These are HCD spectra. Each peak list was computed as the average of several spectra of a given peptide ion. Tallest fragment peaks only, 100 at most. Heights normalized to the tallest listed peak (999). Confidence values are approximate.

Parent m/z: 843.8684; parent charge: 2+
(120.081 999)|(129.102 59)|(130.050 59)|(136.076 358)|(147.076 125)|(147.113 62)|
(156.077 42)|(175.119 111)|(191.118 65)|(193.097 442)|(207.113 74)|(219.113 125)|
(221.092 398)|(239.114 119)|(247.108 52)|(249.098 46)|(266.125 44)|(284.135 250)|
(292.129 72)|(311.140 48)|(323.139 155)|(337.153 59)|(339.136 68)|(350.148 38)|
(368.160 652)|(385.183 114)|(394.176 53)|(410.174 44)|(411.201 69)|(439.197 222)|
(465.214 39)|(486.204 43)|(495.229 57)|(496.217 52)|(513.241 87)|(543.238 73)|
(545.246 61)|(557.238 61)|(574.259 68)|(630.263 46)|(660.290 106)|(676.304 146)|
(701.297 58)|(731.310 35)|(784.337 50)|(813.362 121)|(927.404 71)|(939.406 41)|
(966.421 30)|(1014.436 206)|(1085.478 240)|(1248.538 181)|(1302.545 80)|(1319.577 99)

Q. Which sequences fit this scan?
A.
1) GYFAYASNHYQTHQ (0.99)

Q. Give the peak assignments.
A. 120.081 imm(F) | 130.050 y1-NH3 | 136.076 imm(Y) | 147.076 y1 | 191.118 internal FA-CO | 193.097 a2 | 219.113 internal FA | 221.092 b2 | 239.114 internal TH | 266.125 y2-H2O | 284.135 y2 | 292.129 internal YQ | 311.140 internal YF | 339.136 internal SNH | 350.148 b3-H2O | 368.160 b3 | 385.183 y3 | 410.174 internal ASNH | 411.201 a4 | 439.197 b4 | 495.229 y4-H2O | 496.217 y4-NH3 | 513.241 y4 | 543.238 y9^2 | 545.246 internal YFAY | 660.290 y11^2 | 676.304 y5 | 813.362 y6 | 927.404 y7 | 1014.436 y8 | 1085.478 y9 | 1248.538 y10 | 1302.545 b11 | 1319.577 y11

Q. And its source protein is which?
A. Glutarate 2-hydroxylase (glaH, P76621), residues 312 to 325.

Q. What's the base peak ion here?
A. m/z 120.081 is labelled imm(F), which refers to the immonium ion of phenylalanine.

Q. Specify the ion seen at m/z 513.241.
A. Peak m/z 513.241 -> y4: the last 4 residues (QTHQ), charge 1+.

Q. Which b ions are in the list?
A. b2, b3, b4 and b11.